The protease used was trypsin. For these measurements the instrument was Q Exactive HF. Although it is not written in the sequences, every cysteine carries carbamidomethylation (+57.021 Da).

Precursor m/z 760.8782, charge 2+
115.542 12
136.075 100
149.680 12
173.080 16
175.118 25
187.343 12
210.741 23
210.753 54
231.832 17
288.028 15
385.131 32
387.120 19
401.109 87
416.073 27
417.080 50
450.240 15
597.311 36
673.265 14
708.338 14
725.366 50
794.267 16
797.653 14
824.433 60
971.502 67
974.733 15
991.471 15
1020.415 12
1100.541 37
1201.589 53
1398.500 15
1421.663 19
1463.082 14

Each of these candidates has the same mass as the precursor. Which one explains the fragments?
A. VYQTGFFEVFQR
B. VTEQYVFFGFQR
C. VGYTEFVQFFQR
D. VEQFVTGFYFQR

C; VGYTEFVQFFQR. Matched b and y fragment ions: 3 for A, 3 for B, 9 for C and 3 for D.

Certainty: very high
Fragment assignments: 136.08 [imm Y]; 175.12 [y_1]; 450.24 [y_3]; 597.31 [y_4]; 708.34 [y_5-NH3]; 725.37 [y_5]; 824.43 [y_6]; 971.50 [y_7]; 1100.54 [y_8]; 1201.59 [y_9]; 1421.66 [y_11]